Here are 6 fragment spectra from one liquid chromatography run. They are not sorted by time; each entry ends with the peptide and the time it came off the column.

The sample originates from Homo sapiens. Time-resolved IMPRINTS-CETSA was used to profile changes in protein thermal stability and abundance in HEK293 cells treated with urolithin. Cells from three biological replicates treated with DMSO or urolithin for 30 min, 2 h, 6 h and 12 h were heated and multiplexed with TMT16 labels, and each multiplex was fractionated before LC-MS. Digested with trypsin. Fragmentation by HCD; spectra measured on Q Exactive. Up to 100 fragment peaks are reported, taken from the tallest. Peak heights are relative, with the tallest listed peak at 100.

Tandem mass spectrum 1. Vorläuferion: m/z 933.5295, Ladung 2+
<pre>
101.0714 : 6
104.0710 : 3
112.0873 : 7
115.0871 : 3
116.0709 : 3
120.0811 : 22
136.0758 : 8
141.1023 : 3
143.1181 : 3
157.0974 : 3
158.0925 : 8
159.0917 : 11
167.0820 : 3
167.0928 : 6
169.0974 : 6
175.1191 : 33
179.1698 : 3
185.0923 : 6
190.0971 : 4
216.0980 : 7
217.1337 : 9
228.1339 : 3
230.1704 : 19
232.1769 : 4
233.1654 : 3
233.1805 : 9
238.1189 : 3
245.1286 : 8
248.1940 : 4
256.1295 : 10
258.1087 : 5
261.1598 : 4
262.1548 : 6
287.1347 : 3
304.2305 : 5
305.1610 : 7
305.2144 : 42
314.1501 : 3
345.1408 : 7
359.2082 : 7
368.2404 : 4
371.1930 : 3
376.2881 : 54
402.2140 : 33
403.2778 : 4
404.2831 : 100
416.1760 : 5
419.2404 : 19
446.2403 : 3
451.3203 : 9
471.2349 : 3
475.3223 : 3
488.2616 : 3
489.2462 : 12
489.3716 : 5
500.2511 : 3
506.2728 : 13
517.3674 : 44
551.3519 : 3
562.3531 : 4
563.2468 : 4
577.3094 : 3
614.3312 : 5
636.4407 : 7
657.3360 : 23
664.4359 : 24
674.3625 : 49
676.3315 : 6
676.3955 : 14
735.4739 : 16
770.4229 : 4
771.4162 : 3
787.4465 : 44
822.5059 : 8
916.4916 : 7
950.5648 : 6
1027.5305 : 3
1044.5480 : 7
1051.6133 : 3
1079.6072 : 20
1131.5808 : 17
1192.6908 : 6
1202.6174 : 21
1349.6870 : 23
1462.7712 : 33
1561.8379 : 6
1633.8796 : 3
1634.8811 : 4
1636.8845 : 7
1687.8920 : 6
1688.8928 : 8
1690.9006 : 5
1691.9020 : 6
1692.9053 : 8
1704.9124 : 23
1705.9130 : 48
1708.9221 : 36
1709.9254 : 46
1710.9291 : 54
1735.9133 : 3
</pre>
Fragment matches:
y1 +R 175.1191
y3 +PF 419.2404
y4 +S 506.2728
y5 +A 577.3094
y6 +P 674.3625
y7 +I 787.4465
y8 +E 916.4916
y9 +Q 1044.5480
y10 +S 1131.5808
y11 +A 1202.6174
y12 +F 1349.6870
y13 +L 1462.7712
b1 +(+304.21)-V 404.2831
b2 +L 517.3674
b3 +F 664.4359
b4 +A 735.4739
b5 +S 822.5059
b6 +Q 950.5648
b7 +E 1079.6072
b8 +I 1192.6908
y1-NH3 158.0925
y2-NH3 305.1610
y3-NH3 402.2140
y4-H2O 488.2616
y4-NH3 489.2462
y6-NH3 657.3360
y7-NH3 770.4229
y9-NH3 1027.5305
a1 376.2881
a2 489.3716
a3 636.4407
a7 1051.6133
PA-CO internal 141.1023
SP-CO internal 157.0974
SP-H2O internal 167.0820
PA internal 169.0974
SP internal 185.0923
SQ internal 216.0980
PF-CO internal 217.1337
LF-CO internal 233.1654
PAS-H2O internal 238.1189
PF internal 245.1286
PAS internal 256.1295
QE internal 258.1087
LF internal 261.1598
ASQ internal 287.1347
SQE internal 345.1408
QEI internal 371.1930
ASQE internal 416.1760
PASPF internal 500.2511
Q immonium 101.0714
R-NH3 immonium 112.0873
F immonium 120.0811
intact tag 305.2144
Plausible peptides:
1. (+304.21)-VLFASQEIPASPFR (prob. 0.99)
Retention time: 63.7 min

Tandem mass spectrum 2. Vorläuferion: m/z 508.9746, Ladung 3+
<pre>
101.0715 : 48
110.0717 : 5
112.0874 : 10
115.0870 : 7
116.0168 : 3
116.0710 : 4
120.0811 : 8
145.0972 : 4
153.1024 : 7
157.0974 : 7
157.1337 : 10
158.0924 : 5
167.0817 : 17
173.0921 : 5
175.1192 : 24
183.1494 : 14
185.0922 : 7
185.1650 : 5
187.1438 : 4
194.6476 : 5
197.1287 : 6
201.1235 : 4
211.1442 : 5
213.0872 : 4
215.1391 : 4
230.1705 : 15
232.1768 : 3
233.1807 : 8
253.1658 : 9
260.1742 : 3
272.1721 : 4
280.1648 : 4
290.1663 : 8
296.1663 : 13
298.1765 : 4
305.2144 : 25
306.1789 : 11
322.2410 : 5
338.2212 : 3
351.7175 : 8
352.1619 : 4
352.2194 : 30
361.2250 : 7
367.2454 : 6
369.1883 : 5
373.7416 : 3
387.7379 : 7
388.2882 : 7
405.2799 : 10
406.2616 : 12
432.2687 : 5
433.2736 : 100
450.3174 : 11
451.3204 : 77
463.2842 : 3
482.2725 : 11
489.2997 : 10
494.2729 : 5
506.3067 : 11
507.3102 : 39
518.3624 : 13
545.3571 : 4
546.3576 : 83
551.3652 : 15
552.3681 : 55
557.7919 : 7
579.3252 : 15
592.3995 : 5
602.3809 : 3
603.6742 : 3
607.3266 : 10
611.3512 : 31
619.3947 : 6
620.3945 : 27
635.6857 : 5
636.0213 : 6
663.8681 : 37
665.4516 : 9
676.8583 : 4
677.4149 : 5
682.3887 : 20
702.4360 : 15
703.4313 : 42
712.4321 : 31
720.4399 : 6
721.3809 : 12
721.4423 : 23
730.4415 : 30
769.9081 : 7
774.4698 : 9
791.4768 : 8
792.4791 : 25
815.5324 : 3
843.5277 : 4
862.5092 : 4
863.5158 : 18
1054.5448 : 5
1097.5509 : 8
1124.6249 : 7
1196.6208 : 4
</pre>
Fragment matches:
y1 +K(+304.21) 451.3204
y2 +C(+57.02) 611.3512
y2 2+ 306.1789
y3 +A 682.3887
b1 +(+304.21)-Q 433.2736
b2 +L 546.3576
b4 +PS 730.4415
b5 +L 843.5277
b4-H2O 712.4321
a1 405.2799
a2 518.3624
a5 815.5324
LPS-H2O internal 280.1648
LPS internal 298.1765
Q immonium 101.0715
intact tag 305.2144
Plausible peptides:
1. (+304.21)-QLPSLAC(+57.02)K(+304.21) (prob. 0.98)
Retention time: 47.5 min

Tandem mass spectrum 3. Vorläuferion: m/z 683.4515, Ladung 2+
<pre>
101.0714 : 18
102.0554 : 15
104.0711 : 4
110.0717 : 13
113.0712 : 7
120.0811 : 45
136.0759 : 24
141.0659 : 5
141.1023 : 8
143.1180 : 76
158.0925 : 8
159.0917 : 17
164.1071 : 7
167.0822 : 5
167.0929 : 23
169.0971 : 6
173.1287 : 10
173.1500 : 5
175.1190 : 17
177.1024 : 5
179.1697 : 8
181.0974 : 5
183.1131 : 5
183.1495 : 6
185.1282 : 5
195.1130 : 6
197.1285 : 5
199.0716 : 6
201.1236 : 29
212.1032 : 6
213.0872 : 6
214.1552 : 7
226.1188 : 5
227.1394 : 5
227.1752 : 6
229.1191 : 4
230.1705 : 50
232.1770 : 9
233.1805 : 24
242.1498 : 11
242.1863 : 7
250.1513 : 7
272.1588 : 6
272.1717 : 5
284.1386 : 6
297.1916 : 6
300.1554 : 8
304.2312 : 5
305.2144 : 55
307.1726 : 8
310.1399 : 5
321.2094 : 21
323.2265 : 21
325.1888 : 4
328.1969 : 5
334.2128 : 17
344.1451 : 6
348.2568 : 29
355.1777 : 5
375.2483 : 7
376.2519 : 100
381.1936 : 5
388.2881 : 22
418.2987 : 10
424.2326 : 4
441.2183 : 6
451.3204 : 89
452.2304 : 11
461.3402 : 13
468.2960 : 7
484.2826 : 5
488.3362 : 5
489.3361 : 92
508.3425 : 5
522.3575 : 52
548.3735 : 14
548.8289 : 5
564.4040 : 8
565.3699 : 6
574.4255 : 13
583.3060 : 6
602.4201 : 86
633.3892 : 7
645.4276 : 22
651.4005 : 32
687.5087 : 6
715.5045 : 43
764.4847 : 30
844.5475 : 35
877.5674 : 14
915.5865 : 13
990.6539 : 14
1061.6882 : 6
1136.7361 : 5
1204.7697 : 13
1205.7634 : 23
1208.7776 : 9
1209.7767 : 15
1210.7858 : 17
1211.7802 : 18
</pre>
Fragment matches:
y1 +K(+304.21) 451.3204
y2 +A 522.3575
y3 +E 651.4005
y4 +L 764.4847
y5 +L 877.5674
y6 +L 990.6539
b1 +(+304.21)-A 376.2519
b2 +L 489.3361
b3 +L 602.4201
b4 +L 715.5045
b5 +E 844.5475
b6 +A 915.5865
y3-H2O 633.3892
a1 348.2568
a2 461.3402
a3 574.4255
a4 687.5087
LL internal 227.1752
E immonium 102.0554
intact tag 305.2144
Plausible peptides:
1. (+304.21)-ALLLEAK(+304.21) (prob. 0.99)
Retention time: 53.3 min

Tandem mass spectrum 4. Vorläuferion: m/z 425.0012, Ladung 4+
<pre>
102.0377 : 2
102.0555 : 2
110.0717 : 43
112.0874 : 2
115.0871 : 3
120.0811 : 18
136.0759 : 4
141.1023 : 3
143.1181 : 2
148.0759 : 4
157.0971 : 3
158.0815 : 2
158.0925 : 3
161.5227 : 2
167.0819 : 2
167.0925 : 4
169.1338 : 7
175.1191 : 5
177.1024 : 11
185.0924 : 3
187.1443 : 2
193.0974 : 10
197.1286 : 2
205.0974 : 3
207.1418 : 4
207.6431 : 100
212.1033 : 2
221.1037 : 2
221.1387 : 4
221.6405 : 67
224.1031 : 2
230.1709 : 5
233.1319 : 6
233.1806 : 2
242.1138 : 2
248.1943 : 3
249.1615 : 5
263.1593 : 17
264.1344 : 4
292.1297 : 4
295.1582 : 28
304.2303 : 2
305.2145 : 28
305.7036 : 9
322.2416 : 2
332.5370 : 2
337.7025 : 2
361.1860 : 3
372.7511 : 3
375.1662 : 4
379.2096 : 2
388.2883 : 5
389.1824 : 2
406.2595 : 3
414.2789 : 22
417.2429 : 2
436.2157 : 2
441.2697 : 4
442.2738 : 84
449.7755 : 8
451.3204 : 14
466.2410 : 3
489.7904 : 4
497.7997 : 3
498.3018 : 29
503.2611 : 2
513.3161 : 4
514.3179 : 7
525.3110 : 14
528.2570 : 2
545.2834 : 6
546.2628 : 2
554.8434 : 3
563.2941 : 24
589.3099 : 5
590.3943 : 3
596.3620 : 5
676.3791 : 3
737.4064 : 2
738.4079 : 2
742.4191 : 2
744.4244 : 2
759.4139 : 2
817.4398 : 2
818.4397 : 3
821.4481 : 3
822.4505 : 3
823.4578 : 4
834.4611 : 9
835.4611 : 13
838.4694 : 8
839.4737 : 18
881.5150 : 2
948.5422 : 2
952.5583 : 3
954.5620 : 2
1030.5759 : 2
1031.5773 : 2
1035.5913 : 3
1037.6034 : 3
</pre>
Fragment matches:
y1 +K(+304.21) 451.3204
y4 2+ +GFR 406.2595
y5 2+ +S 449.7755
y6 2+ +P 498.3018
y6 3+ 332.5370
y7 2+ +L 554.8434
b1 +(+304.21)-H 442.2738
b1 2+ 221.6405
b2 +M(+15.99) 589.3099
b2 2+ 295.1582
y2-NH3 590.3943
y5-NH3 881.5150
y6-NH3 2+ 489.7904
b2-CH4SO 525.3110
a1 414.2789
PS-CO internal 157.0971
PS-H2O internal 167.0819
GF-CO internal 177.1024
PS internal 185.0924
GF internal 205.0974
PSG-H2O internal 224.1031
PSG internal 242.1138
SGF internal 292.1297
PSGF internal 389.1824
PSGFR internal 545.2834
H immonium 110.0717
R-NH3 immonium 112.0874
F immonium 120.0811
intact tag 305.2145
Plausible peptides:
1. (+304.21)-HM(+15.99)LPSGFRK(+304.21) (prob. 0.99)
Retention time: 31.7 min

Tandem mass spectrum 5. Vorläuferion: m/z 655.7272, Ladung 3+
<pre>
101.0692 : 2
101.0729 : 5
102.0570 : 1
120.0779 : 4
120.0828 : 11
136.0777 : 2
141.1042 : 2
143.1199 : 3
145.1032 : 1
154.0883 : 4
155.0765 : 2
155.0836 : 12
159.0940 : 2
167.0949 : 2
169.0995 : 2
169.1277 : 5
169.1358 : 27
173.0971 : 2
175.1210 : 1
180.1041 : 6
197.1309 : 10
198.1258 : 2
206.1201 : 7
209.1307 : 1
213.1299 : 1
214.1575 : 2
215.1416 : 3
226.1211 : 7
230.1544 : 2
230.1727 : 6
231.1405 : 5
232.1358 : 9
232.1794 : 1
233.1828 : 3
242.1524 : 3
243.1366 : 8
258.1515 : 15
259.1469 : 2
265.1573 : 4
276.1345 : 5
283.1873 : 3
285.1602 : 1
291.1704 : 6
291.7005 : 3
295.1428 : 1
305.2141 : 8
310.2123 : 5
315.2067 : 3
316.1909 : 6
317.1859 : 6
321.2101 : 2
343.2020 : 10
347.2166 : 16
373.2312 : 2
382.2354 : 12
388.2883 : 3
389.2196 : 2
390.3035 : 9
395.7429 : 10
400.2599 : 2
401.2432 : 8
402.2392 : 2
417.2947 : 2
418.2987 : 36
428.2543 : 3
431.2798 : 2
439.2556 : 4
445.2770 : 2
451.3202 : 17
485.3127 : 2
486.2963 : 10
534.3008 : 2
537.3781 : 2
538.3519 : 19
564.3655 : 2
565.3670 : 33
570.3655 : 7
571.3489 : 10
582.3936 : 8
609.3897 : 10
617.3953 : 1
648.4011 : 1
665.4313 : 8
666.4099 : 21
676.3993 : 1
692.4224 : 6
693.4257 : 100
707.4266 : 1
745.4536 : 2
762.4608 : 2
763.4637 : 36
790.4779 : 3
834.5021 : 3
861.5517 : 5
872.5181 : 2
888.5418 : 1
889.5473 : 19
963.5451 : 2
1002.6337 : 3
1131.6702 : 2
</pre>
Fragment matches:
y1 +K(+304.21) 451.3202
y2 +S 538.3519
y3 +A 609.3897
y4 +G 666.4099
y5 +P 763.4637
y5 2+ 382.2354
y6 +A 834.5021
y7 +E 963.5451
b1 +(+304.21)-I 418.2987
b2 +F 565.3670
b3 +Q 693.4257
b4 +P 790.4779
b5 +V 889.5473
b6 +I 1002.6337
b7 +E 1131.6702
y4-H2O 648.4011
y5-H2O 745.4536
y5-H2O 2+ 373.2312
b3-NH3 676.3993
b5-NH3 872.5181
a1 390.3035
a3 665.4313
a5 861.5517
FQ internal 276.1345
PVI internal 310.2123
PVIE internal 439.2556
F immonium 120.0828
intact tag 305.2141
Plausible peptides:
1. (+304.21)-IFQPVIEAPGASK(+304.21) (prob. 0.99)
Retention time: 58.8 min

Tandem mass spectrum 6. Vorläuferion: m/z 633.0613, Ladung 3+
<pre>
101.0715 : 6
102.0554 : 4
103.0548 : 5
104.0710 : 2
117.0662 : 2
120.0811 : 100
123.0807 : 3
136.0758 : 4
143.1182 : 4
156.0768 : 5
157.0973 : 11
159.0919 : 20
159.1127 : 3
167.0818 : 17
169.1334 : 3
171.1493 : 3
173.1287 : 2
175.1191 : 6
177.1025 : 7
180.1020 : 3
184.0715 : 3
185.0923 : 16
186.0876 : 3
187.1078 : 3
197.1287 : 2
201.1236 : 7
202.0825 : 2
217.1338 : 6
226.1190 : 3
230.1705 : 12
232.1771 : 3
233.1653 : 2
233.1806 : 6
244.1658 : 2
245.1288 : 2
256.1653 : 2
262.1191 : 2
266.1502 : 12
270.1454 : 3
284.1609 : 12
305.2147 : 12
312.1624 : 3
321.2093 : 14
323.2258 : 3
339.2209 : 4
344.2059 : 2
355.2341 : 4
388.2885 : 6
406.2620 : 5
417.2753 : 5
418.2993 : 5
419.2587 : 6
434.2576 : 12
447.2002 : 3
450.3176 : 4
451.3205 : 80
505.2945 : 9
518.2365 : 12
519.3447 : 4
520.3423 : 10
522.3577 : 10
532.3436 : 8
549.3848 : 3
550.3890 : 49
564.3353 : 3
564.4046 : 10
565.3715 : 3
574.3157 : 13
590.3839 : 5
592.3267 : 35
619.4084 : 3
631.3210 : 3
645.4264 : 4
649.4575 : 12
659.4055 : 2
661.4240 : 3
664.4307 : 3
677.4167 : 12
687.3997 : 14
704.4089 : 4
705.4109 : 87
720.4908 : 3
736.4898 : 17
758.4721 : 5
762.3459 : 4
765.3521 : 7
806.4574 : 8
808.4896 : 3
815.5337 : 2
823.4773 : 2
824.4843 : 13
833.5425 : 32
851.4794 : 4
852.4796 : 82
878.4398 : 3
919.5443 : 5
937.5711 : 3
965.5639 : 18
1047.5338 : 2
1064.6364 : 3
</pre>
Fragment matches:
y1 +K(+304.21) 451.3205
y2 +V 550.3890
y3 +V 649.4575
y4 +S 736.4898
y5 +P 833.5425
y5 2+ 417.2753
b1 +(+304.21)-E 434.2576
b2 +A 505.2945
b3 +S 592.3267
b4 +L 705.4109
b5 +F 852.4796
b6 +I 965.5639
b7 +V 1064.6364
y5-H2O 815.5337
b3-H2O 574.3157
b4-H2O 687.3997
a1 406.2620
a3 564.3353
a4 677.4167
a5 824.4843
a6 937.5711
PS-CO internal 157.0973
SV-CO internal 159.1127
PS-H2O internal 167.0818
VP-CO internal 169.1334
SL-CO internal 173.1287
PS internal 185.0923
SV internal 187.1078
VP internal 197.1287
SL internal 201.1236
VPS-H2O internal 266.1502
VPS internal 284.1609
E immonium 102.0554
F immonium 120.0811
intact tag 305.2147
Plausible peptides:
1. (+304.21)-EASLFIVPSVVK(+304.21) (prob. 0.99)
Retention time: 65.4 min